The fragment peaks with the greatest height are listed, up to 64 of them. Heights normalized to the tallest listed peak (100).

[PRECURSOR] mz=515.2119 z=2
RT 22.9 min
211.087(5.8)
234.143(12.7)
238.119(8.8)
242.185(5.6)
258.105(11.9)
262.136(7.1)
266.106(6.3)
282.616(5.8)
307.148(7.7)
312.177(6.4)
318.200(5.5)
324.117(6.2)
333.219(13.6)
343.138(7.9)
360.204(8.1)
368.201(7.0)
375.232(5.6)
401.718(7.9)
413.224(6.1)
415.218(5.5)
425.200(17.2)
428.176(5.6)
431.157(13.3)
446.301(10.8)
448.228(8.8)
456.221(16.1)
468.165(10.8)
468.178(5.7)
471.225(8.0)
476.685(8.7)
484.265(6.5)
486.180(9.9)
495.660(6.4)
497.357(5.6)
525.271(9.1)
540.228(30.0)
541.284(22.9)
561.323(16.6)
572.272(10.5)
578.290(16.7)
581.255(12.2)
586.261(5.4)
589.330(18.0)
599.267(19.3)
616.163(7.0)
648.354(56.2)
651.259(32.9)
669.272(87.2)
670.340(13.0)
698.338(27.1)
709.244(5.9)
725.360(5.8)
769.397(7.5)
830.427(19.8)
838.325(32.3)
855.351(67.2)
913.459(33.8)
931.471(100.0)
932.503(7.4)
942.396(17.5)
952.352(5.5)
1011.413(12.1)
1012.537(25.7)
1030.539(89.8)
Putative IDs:
- SSWEDYDK, very high, 99%
Chemical formula: C45H60N10O18 | Theoretical neutral mass: 1028.4087 Da | Bonds covered: 6 of 7 | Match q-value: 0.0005 | Protein match: NAD-specific glutamate dehydrogenase GdhZ (gdhZ, A0A0H3C571) | Location: 1026-1033 | Observed mass: 1028.409 Da | Stretches of unproven order: D7-K8
Matched peaks: {"262.136": "y(2)", "425.200": "y(3)", "540.228": "y(4)", "669.272": "y(5)", "855.351": "y(6)", "428.176": "y(6)++", "942.396": "y(7)", "651.259": "y(5)-H2O", "838.325": "y(6)-NH3", "343.138": "b(3)-H2O", "431.157": "int(WED)"}

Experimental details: This sample is of Caulobacter vibrioides NA1000 origin. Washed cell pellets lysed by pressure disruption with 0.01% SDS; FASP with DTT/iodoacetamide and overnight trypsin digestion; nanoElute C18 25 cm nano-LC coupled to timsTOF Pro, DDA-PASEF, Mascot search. Recorded for this sample: strain: NA1000; material: whole cells. Digested with trypsin. Measured on timsTOF Pro.